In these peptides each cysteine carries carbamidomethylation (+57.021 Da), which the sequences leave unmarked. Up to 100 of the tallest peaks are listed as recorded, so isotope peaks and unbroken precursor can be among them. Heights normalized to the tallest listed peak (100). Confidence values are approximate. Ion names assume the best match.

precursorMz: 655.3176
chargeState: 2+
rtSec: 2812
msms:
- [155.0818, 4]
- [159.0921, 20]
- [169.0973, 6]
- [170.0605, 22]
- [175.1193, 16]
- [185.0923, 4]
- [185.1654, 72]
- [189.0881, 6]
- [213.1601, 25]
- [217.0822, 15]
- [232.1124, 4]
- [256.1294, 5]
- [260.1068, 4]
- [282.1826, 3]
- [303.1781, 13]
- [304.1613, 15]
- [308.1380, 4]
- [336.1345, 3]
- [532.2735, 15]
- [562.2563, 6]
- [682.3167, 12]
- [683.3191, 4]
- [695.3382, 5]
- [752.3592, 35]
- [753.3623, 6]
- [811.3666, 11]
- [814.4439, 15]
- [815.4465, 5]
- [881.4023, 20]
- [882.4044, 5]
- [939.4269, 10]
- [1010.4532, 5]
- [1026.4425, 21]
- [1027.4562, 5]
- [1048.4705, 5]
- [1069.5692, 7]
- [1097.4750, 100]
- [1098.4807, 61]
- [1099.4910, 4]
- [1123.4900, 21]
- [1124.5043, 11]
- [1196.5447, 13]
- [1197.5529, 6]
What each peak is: 175.1193 [y1], 304.1613 [y2], 532.2735 [y4], 695.3382 [y5], 752.3592 [y6], 881.4023 [y7], 1010.4532 [y8], 1097.4750 [y9], 1196.5447 [y10], 213.1601 [b2], 282.1826 [b3-18], 185.1654 [a2], 189.0881 [SE-28 internal], 217.0822 [SE internal], 753.3623 [y6 isotope], 882.4044 [y7 isotope], 1098.4807 [y9 isotope], 1099.4910 [y9 2nd isotope], 1197.5529 [y10 isotope]
Call: IVSEEGYVEER
Reliability: 0.99
Mass error: +0.7 ppm; Share of listed intensity explained: 66%; Bond coverage: 9 of 10; Order taken from the database: V8-E9

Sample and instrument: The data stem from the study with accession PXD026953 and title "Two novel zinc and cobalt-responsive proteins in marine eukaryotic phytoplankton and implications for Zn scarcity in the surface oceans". The sample: organism: Thalassiosira pseudonana; strain: CCMP1335; material: whole cells; treatment: cobalt added (no zinc); time: log phase; medium: EDTA-buffered trace metal seawater medium. Digested with trypsin. Measurements were performed with Q Exactive as the instrument.